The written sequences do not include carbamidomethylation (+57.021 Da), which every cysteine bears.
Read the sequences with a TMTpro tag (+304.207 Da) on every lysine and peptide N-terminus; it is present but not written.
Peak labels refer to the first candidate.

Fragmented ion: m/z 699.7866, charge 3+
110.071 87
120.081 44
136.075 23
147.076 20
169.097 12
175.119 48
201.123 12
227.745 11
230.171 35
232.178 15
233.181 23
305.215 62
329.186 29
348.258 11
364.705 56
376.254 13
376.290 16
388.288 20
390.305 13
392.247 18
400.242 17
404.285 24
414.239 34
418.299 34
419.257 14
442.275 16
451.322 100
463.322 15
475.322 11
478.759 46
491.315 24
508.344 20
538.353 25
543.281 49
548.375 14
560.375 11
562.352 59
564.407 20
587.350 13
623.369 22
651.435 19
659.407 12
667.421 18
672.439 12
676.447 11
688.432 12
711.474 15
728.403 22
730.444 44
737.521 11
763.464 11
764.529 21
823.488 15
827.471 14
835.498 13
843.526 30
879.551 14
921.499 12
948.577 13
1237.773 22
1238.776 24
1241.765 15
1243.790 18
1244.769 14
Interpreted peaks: 451.322 y1, 538.353 y2, 651.435 y3, 764.529 y4, 879.551 y5, 737.521 b1, 560.375 b5++, 667.421 b7++, 508.344 b4-NH3++, 305.215 tag ion
Suggested sequence: KVPVSVN[+0.9840]LLSK
Match confidence: 0.99
Modifications: deamidation on N7
Molecular formula: C78[13C]21H172N16[15N]6O25
Monoisotopic mass: 2096.3391 Da
Precursor error: -0.5 ppm
Share of listed intensity explained: 19%
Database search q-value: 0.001
Protein match: Ribosomal L1 domain-containing protein 1 (RSL1D1, O76021)
Taxon: Homo sapiens
Neutral mass: 2096.338 Da

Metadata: The specimen is from Homo sapiens. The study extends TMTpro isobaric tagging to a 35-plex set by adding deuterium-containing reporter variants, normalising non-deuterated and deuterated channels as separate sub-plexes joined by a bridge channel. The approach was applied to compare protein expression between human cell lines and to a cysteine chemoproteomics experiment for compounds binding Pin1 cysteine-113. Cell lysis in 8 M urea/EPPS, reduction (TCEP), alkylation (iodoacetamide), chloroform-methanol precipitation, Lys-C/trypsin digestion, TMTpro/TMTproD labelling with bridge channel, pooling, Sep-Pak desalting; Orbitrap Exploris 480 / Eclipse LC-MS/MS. The sample: material: cells. The peptides come from proteins digested with trypsin. Frag. method: HCD.